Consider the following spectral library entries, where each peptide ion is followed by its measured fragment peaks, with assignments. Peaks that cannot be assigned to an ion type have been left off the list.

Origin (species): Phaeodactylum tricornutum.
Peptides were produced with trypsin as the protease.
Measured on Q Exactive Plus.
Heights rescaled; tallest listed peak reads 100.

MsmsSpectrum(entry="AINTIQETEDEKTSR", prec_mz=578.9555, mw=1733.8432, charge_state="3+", masses=[157.13, 175.12, 185.13, 188.10, 198.09, 213.09, 216.10, 228.13, 230.11, 231.10, 242.15, 258.11, 262.15, 299.17, 301.66, 311.17, 329.18, 363.20, 382.21, 400.22, 483.23, 491.29, 538.75, 547.75, 602.77, 603.26, 611.78, 620.33, 668.32, 735.35, 766.85, 775.85, 864.40, 965.45, 1076.48, 1094.49, 1204.53, 1205.53, 1222.56, 1335.64], heights=[100, 16, 26, 16, 21, 4, 28, 3, 7, 4, 4, 8, 3, 3, 3, 10, 9, 13, 7, 2, 14, 10, 4, 3, 23, 35, 11, 17, 3, 8, 3, 3, 10, 30, 4, 26, 4, 12, 24, 7], ion=["a2", "y1", "b2", "internal NT-CO", "internal NT-H2O", "internal ET-H2O", "internal NT", "internal IN", "internal QE-CO", "internal ET", "internal IQ", "internal QE", "y2", "b3", "y5-H2O^2+", "internal INT-H2O", "internal INT", "y3", "b4-H2O", "b4", "y8^2+", "y4", "y9-H2O^2+", "y9^2+", "y10-H2O^2+", "y10-NH3^2+", "y10^2+", "y5", "y11^2+", "y6", "y13-H2O^2+", "y13^2+", "y7", "y8", "y9-H2O", "y9", "y10-H2O", "y10-NH3", "y10", "y11"])
Posterior probability: 99%